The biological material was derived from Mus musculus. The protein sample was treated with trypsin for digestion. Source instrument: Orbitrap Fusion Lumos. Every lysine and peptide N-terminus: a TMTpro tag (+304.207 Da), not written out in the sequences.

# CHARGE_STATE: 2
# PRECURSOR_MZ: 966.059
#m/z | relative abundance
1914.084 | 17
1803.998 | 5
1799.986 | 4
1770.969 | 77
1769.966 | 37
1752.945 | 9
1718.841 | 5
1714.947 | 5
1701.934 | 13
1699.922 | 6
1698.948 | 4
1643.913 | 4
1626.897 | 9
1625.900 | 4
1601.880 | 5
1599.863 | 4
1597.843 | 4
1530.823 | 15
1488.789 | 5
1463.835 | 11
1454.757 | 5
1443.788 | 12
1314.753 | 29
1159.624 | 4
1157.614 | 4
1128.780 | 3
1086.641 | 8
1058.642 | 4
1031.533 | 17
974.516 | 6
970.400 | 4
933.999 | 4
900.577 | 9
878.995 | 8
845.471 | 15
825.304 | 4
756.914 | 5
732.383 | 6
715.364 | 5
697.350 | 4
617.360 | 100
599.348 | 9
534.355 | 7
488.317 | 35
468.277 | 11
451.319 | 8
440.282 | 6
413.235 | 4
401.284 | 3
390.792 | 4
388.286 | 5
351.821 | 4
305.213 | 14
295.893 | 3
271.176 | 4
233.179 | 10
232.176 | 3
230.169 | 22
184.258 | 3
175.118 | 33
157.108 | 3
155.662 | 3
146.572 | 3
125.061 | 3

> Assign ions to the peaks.
617.360 y5, 488.317 y4, 175.118 y1, 1314.753 b6, 1031.533 y9, 1530.823 b8, 845.471 y7, 305.213 intact tag, 1443.788 b7, 468.277 b1, 1463.835 y10, 900.577 b2, 599.348 y5-H2O, 1626.897 b9-NH3, 1086.641 b4, 878.995 b10++, 974.516 y8, 440.282 a1, 732.383 y6, 715.364 y6-NH3, 756.914 b8-H2O++, 1643.913 b9, 271.176 y2-NH3, 1625.900 b9-H2O, 1058.642 a4, 401.284 y3, 157.108 y1-H2O

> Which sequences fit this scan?
#1 YKGELDESLLR (0.99)

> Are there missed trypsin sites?
1, C-terminal to K2.

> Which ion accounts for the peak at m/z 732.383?
m/z 732.383 corresponds to y6, i.e. the last 6 residues (DESLLR), charge 1+.